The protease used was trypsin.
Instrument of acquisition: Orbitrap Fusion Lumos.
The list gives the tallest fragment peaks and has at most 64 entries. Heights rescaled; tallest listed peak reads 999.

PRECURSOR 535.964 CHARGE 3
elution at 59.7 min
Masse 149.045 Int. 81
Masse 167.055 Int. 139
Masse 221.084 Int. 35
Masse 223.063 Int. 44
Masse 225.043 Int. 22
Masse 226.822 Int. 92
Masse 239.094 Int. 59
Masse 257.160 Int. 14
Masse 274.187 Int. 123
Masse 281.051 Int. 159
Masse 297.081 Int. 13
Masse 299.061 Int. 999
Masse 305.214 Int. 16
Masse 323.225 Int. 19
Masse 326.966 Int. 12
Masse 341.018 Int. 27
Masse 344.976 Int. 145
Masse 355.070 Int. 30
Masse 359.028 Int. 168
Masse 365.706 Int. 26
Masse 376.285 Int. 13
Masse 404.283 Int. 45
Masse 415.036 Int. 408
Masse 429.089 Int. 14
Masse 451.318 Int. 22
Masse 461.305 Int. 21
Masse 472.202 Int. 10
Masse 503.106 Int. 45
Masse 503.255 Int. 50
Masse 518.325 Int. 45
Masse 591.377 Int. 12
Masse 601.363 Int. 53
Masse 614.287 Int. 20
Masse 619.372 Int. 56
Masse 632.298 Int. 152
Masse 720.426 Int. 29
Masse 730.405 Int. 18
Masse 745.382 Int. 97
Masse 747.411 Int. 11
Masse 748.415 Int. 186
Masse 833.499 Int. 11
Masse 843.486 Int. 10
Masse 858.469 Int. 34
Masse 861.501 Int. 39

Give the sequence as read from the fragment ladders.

The precursor ion (m/z 535.964, charge 3+) has a neutral mass of 1604.870 Da.

y fragments, read from the C-terminus, starting with one water and one proton (19.018):
y2 274.187: +255.169 = maybe R + V; order not shown
y4 503.255: +229.068 = maybe D + N; order not shown
y5 632.298: +129.043 = E
y6 745.382: +113.084 = L/I
y7 858.469: +113.087 = L/I
Subtracting the last y ion from MH+: 747.41 = an unread stretch

For the b series, read from the N-terminus and start from a proton (1.007):
b1 404.283: +403.276 = V with the terminal +304.21
b2 461.305: +57.022 = G
b3 518.325: +57.020 = G
b4 619.372: +101.047 = T
b5 748.415: +129.043 = E
b6 861.501: +113.086 = L/I

Partial sequence: [TMTpro]-VGGTELLE<gap 229.068><gap 255.169>. Mass does not tell L from I, so L stands for either.

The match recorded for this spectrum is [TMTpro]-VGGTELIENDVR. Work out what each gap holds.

The gap of 229.068 is ND, calculated 229.070.
The gap of 255.169 is VR, calculated 255.170.
Total: 1604.869 Da calculated, 1604.870 Da from the precursor.

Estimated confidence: 99%
Peak annotations: b5 = 748.42, y5 = 632.30, y2 = 274.19, y6 = 745.38, b4 = 619.37, b4-H2O = 601.36, y4 = 503.26, b1 = 404.28, b3 = 518.33, b6 = 861.50, y7 = 858.47, b2 = 461.31, y5-H2O = 614.29, b5-H2O = 730.41, tag ion = 305.21, y2-NH3 = 257.16, a1 = 376.29, a4 = 591.38, a6 = 833.50, b6-H2O = 843.49, int(IEND) = 472.20